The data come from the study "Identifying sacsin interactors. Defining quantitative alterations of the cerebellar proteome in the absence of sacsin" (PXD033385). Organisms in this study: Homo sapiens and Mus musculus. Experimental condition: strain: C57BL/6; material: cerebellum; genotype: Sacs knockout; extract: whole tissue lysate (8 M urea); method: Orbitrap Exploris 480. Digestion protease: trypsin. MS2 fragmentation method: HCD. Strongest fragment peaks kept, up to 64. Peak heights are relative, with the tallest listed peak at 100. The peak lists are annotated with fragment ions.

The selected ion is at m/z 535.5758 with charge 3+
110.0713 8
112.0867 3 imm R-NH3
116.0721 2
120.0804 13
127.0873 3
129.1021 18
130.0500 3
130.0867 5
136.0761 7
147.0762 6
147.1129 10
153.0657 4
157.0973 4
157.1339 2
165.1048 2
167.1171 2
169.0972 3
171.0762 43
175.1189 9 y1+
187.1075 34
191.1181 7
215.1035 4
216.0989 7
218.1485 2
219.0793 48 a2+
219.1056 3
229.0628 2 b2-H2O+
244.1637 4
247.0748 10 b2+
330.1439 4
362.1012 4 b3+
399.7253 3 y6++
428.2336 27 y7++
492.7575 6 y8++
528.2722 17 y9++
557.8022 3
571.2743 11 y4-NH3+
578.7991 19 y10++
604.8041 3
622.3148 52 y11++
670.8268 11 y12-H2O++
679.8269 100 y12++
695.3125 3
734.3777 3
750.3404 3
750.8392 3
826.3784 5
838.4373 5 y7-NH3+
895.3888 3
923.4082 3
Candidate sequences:
* DMDSTAEGPIPC(+57.02)RR (confident)
PTMs: carbamidomethylation on C12
Theoretical neutral mass: 1603.7083 Da
Mass error: -1.7 ppm
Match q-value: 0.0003
From protein: Disks large-associated protein 4 (Dlgap4, B1AZP2)
Protein positions: 349-362
Order not fixed by the main ion series: D1-M2, P9-R13